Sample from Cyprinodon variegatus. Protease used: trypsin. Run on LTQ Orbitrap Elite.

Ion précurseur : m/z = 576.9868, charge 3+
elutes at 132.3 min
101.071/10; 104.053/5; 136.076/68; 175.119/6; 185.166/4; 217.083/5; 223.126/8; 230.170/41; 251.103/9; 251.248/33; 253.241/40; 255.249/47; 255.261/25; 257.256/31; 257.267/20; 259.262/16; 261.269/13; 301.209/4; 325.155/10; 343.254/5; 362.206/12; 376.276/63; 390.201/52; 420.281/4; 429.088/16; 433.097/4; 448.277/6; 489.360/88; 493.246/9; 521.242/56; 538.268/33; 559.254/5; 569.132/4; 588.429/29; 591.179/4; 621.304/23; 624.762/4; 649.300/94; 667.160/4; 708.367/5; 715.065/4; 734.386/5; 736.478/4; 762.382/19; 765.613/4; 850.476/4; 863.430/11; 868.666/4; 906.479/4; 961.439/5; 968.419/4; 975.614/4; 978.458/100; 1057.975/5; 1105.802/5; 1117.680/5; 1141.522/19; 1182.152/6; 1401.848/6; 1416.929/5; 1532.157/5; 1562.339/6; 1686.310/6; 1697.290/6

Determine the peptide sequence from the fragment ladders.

Precursor m/z = 576.9868, charge = 3+, neutral mass = 1727.939 Da.

y ladder from the C-terminus, baseline water + proton = 19.018:
y1 376.276: +357.258 = K(+229.16)
y2 489.360: +113.084 = L/I
y3 588.429: +99.069 = V
Intact peptide (MH+) less the final y ion: 1140.52 = residues not identified by this step

b series (read from the N-terminus; start 1.007, a proton):
b1 390.201: +389.194 = C(+57.02) with the terminal +229.16
b2 521.242: +131.041 = M
b3 649.300: +128.058 = Q
b4 762.382: +113.082 = L/I
b5 863.430: +101.048 = T
b6 978.458: +115.028 = D
b7 1141.522: +163.064 = Y
From: last b ion; to: whole peptide (MH+ - H2O); difference: 569.41 = residues not identified by this step

The assignment is [TMT6plex]-C[Carbamidomethyl]MQLTDYVIK[TMT6plex], and calculation gives its mass as 1727.936 Da. These steps cannot tell L from I.

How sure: 99%
What each peak is:
ion	m/z
immonium Q	101.071
immonium M	104.053
immonium Y	136.076
internal TD	217.083
tag ion	230.170
a(1)	362.206
y(1)	376.276
b(1)	390.201
y(2)	489.360
a(2)	493.246
b(2)	521.242
y(3)	588.429
a(3)	621.304
b(3)	649.300
a(4)	734.386
b(4)	762.382
b(5)	863.430
b(6)-NH3	961.439
b(6)	978.458
b(7)	1141.522